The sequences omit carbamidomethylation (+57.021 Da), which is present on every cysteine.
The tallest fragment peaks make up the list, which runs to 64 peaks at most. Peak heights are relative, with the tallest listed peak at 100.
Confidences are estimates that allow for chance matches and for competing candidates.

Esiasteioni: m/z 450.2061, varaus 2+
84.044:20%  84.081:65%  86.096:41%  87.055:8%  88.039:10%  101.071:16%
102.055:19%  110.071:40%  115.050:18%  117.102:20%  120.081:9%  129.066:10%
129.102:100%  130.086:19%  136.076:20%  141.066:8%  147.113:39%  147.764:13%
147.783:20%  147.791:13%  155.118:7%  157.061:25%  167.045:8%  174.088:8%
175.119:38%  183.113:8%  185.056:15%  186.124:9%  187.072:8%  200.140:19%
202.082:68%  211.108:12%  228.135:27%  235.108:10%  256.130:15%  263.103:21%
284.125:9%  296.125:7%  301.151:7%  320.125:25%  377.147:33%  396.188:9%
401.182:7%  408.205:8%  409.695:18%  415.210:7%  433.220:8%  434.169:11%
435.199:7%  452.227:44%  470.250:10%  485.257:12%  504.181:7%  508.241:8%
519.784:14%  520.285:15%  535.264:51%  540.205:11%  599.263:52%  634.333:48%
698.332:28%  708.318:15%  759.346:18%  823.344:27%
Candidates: {"SNVM(ox)NYR": "very strong"}
Molecular formula: C36H58N12O13S | Precursor mass error: +1.1 ppm | Bonds covered: 4 of 6 | Measured neutral mass: 898.398 Da | Stretches of unproven order: S1-N2, N5-Y6
Peak assignments:
- y1, 175.119
- y3, 452.227
- y4, 599.263
- y5, 698.332
- b2, 202.082
- b3, 301.151
- y3-NH3, 435.199
- y4-CH4SO, 535.264
- y5-CH4SO, 634.333
- b2-NH3, 185.056
- b3-NH3, 284.125
- a2, 174.088
- imm N, 87.055
- imm Y, 136.076

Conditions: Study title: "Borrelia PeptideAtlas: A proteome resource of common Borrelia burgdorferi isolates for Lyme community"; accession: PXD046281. This sample is of Borreliella burgdorferi origin. Conditions of this sample: run type: fraction series; strain: B31-5A4; extract: total proteome, high pH reversed-phase fractionation; fraction: fraction 13.